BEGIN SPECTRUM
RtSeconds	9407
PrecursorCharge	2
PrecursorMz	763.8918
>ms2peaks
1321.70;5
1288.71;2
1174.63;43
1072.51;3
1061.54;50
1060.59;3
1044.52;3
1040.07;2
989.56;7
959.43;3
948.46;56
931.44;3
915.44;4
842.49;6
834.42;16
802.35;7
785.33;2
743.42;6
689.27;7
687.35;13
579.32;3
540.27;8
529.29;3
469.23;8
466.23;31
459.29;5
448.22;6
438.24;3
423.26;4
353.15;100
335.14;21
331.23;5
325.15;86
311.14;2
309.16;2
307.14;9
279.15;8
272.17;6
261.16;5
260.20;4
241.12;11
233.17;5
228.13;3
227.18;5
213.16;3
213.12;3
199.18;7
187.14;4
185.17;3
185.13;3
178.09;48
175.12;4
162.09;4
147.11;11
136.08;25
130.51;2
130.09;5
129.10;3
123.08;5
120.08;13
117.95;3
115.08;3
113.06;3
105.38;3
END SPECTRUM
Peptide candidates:
#1 [Acetyl]-YFLINFC[Nethylmaleimide]QAIK - likely
Neutral mass: 1525.769 Da
Assigned peaks:
b2: 353.15
a2: 325.15
y7: 948.46
y8: 1061.54
a1: 178.09
y9: 1174.63
b3: 466.23
imm(Y): 136.08
b2-H2O: 335.14
y6: 834.42
y5: 687.35
imm(F): 120.08
y1: 147.11
int. LI-CO: 199.18
b3-H2O: 448.22
y1-NH3: 130.09
int. FL: 261.16
y10: 1321.70
y3: 331.23
int. LI: 227.18
int. FL-CO: 233.17
y4: 459.29
y2: 260.20
y7-NH3: 931.44
int. IN: 228.13
y8-NH3: 1044.52
int. AI: 185.13
b4: 579.32
y1-H2O: 129.10
a3: 438.24

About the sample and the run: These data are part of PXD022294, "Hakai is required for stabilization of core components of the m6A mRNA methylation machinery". The sample material stems from Drosophila melanogaster. The sample: strain: S2R+; material: cells; silac mix: Hakai knockdown (heavy) vs lacZ control knockdown (light), forward. Digest: trypsin. Acquisition: HCD on Q Exactive Plus.